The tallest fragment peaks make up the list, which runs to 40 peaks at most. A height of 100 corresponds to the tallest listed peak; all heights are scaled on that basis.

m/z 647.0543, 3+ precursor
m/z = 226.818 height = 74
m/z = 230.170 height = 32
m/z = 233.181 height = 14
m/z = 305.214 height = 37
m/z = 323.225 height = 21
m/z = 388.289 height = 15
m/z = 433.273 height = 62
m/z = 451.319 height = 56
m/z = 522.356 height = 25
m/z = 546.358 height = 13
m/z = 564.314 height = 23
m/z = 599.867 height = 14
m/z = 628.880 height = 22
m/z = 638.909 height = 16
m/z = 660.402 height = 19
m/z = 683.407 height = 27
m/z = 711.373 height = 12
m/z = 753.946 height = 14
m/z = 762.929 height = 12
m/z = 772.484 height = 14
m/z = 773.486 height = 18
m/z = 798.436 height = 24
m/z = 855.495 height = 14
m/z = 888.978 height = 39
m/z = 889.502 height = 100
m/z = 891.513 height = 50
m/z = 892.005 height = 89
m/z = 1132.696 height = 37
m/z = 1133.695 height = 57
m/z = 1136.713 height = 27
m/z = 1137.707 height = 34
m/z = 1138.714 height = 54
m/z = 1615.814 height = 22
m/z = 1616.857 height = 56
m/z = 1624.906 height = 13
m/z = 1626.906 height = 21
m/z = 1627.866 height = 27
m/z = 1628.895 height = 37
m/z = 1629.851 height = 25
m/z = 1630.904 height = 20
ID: [TMTpro]-QIYK[TMTpro]DMTK[TMTpro] [very strong]
Elemental formula: C69[13C]21H150N14[15N]6O23S
Mass error: -1.0 ppm
Explained intensity: 20%
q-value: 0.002
Measured neutral mass: 1938.141 Da
Assignments: 451.319 (y1 +K[TMTpro]) | 683.407 (y3 +MT) | 798.436 (y4 +D) | 753.946 (y7^2+ +IYK[TMTpro]) | 433.273 (b1 +[TMTpro]-Q) | 546.358 (b2 +I) | 628.880 (b5^2+ +YK[TMTpro]D) | 305.214 (cleaved tag)

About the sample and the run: Cleavage enzyme: trypsin. Note that the instrument was Orbitrap Fusion Lumos.